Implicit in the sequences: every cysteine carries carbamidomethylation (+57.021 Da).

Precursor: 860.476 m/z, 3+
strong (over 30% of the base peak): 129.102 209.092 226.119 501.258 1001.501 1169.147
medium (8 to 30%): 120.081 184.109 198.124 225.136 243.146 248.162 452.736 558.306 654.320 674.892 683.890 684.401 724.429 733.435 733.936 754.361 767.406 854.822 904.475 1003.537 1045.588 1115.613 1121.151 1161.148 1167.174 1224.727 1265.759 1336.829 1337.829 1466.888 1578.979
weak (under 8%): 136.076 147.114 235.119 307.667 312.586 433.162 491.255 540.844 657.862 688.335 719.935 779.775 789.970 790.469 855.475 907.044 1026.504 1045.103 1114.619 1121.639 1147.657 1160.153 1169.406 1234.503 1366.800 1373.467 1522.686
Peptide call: NKPSLIRDLLDTVLPHLYNETK, secure
Modified residues: none
Formula: C116H191N31O35
Intensity explained: 65%
Protein: Cullin-associated NEDD8-dissociated protein 1 (CAND1, Q86VP6)
Location: 1036-1057
Organism: Homo sapiens
Peak assignments: y_1-H2O at 129.102, Imm-Y at 136.076, y_1 at 147.114, b_2-H2O at 225.136, b_2-NH3 at 226.119, int PH at 235.119, b_2 at 243.146, y_2 at 248.162, y_7 2+ at 452.736, y_4 at 491.255, y_8 2+ at 501.258, y_5 at 654.320, y_11 2+ at 657.862, b_12-H2O 2+ at 674.892, b_12 2+ at 683.890, b_13-H2O 2+ at 724.429, b_13 2+ at 733.435, b_13 2+ iso1 at 733.936, int PHLYNE at 754.361, y_6 at 767.406, y_20 3+ at 779.775, b_14 2+ at 789.970, b_14 2+ iso1 at 790.469, p-NH3 3+ at 854.822, y_7 at 904.475, b_16 2+ at 907.044, y_8 at 1001.501, b_18 2+ at 1045.103, y_9 at 1114.619, y_9 iso1 at 1115.613, y_20-H2O 2+ at 1160.153, y_20 2+ at 1169.147, b_12 at 1366.800

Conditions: The biological source of the sample is Homo sapiens. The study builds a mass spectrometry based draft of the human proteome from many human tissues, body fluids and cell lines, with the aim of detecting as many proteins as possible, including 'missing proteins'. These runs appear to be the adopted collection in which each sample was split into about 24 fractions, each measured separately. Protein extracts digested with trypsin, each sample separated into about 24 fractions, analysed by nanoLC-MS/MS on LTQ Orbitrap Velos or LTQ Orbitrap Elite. These are HCD spectra.